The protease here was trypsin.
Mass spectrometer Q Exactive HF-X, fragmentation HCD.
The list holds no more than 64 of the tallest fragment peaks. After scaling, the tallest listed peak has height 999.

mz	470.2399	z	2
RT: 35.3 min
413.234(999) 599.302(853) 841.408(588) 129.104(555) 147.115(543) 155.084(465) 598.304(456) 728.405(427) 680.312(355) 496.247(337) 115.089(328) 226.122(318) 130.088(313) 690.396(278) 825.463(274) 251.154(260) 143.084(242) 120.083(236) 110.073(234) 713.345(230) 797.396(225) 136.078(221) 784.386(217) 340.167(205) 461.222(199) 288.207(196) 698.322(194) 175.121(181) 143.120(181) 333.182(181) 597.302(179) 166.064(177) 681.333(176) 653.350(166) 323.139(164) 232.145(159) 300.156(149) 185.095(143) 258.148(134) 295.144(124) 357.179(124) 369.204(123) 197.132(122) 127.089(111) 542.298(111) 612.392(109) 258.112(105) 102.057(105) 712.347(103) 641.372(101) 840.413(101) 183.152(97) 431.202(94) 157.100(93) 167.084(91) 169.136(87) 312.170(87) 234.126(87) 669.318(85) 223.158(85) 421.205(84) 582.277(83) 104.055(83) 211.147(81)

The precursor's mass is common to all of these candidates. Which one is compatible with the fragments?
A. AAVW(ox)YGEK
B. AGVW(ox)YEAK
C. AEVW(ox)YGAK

(A)

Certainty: probable
Assignments: imm(E) (102.057) | a2 (115.089) | y1-H2O (129.104) | y1-NH3 (130.088) | imm(Y) (136.078) | b2 (143.084) | y1 (147.115) | y2-H2O (258.148) | y3 (333.182) | y4 (496.247) | y5-H2O (680.312) | y5 (698.322) | y6 (797.396)